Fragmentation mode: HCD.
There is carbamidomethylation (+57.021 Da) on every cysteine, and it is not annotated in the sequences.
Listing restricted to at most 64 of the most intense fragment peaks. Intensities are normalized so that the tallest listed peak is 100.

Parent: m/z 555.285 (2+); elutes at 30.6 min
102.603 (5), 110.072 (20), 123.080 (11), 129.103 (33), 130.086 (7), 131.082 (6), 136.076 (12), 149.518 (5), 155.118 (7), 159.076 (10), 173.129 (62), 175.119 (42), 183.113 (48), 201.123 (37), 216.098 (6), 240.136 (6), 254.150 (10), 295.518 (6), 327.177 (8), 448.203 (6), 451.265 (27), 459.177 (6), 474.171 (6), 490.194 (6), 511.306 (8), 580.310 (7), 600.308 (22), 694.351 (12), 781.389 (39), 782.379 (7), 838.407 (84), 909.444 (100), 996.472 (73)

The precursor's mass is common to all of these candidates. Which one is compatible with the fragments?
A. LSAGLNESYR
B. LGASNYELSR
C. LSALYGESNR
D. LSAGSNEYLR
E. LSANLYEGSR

Answer: D
For the b and y ions, the match counts are 6 for A, 3 for B, 5 for C, 9 for D and 5 for E.

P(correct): 99%
What each peak is: int SA-CO 131.082, Y immonium 136.076, int SA 159.076, a2 173.129, y1 175.119, b2-H2O 183.113, b2 201.123, int SAG 216.098, b3-H2O 254.150, y3 451.265, y4 580.310, y5 694.351, y6 781.389, y7 838.407, y8 909.444, y9 996.472